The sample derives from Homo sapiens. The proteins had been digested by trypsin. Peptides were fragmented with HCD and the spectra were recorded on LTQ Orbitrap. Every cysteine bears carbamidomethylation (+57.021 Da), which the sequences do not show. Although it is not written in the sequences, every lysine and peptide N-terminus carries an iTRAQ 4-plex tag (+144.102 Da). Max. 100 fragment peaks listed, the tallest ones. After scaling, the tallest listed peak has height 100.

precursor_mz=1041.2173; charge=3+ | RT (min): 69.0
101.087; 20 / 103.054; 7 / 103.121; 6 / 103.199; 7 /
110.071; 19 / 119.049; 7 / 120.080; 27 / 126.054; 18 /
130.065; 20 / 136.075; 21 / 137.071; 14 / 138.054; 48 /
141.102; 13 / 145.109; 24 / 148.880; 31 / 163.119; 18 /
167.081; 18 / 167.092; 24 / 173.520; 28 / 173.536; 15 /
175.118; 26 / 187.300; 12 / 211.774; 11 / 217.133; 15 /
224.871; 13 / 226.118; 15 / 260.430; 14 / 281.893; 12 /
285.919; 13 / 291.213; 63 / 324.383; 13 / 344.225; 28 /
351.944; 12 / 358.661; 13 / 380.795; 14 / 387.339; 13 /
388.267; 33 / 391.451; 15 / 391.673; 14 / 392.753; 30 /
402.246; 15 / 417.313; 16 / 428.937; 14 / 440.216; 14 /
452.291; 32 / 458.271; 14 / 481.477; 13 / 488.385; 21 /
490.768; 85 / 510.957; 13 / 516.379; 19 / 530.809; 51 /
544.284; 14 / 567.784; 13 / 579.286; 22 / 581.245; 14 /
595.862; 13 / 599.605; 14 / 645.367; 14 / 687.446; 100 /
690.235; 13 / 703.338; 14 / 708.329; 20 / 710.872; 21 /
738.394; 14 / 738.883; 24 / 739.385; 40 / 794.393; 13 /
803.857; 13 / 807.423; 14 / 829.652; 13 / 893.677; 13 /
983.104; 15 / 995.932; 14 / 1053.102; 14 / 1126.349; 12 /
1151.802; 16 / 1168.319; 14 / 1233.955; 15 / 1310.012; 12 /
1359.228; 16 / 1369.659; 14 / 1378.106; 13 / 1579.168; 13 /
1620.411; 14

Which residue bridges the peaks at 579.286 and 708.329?
The difference is 129.043, which corresponds to glutamate (E), residue mass 129.043.

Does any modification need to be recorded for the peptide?
None.

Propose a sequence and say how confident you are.
KVGNPFELDTQQGPQVDKEQFER, very high, 99%

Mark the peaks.
120.080 immonium F, 145.109 intact tag, 175.118 y1, 226.118 y3^2, 344.225 b4^2, 392.753 b5^2, 417.313 b1, 440.216 internal-PQVD, 488.385 a2, 490.768 y6^2, 516.379 b2, 530.809 b7^2, 579.286 y4, 687.446 b4, 708.329 y5, 738.883 y11^2, 739.385 y11^2 13C, 794.393 y12-NH3^2

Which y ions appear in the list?
y1, y3, y4, y5, y6 and y11.